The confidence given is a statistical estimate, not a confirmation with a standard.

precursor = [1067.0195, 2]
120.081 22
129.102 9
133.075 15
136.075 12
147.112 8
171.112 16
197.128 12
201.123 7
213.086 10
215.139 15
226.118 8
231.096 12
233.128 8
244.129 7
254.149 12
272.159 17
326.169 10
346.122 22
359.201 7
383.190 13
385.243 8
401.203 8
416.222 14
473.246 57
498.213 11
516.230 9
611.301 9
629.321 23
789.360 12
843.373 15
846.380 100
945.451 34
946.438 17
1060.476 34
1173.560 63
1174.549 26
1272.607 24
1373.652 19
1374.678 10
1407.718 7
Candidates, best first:
- IGITEDMTVLDVGC[Carbamidomethyl]GVGGPSR: 95%
PTMs: carbamidomethylation on C14
Chemical formula: C88H149N25O32S2
Error: +0.1 ppm
Explained intensity: 63%
Bonds covered: 10 of 20
Protein: Sterol 24-C-methyltransferase (DASC09_052710, A0AAV5QTA8)
Residues: 116-136
Neutral mass: 2132.024 Da
Order taken from the database: I1-G2, I3-T4, E5-V9, C14-V16, P19-R21
Fragment annotation:
120.081 22 "unassigned"
129.102 9 "unassigned"
133.075 15 "unassigned"
136.075 12 "unassigned"
147.112 8 "unassigned"
171.112 16 "b2"
197.128 12 "internal IT-18"
201.123 7 "internal TV"
213.086 10 "internal TE-18"
215.139 15 "internal IT"
226.118 8 "unassigned"
231.096 12 "internal TE"
233.128 8 "unassigned"
244.129 7 "unassigned"
254.149 12 "internal GIT-18"
272.159 17 "internal GIT"
326.169 10 "unassigned"
346.122 22 "internal TED"
359.201 7 "y3"
383.190 13 "unassigned"
385.243 8 "b4"
401.203 8 "internal GITE"
416.222 14 "y4"
473.246 57 "y5"
498.213 11 "unassigned"
516.230 9 "unassigned"
611.301 9 "b6-18"
629.321 23 "unassigned"
789.360 12 "y8"
843.373 15 "unassigned"
846.380 100 "y9"
945.451 34 "y10"
946.438 17 "unassigned"
1060.476 34 "y11"
1173.560 63 "y12"
1174.549 26 "unassigned"
1272.607 24 "unassigned"
1373.652 19 "unassigned"
1374.678 10 "unassigned"
1407.718 7 "unassigned"

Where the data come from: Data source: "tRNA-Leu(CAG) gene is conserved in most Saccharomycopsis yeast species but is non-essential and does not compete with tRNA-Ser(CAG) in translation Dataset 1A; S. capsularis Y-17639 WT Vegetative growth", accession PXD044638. The sample originates from Saccharomycopsis capsularis. Conditions of this sample: strain: NRRL Y-17639; genotype: wild type; material: cells; medium: YPD agar; time: vegetative growth, 3 days. Protease: trypsin. Analysis was carried out on Q Exactive. Fragment m/z values are singly charged equivalents where a charge could be assigned, and as recorded otherwise.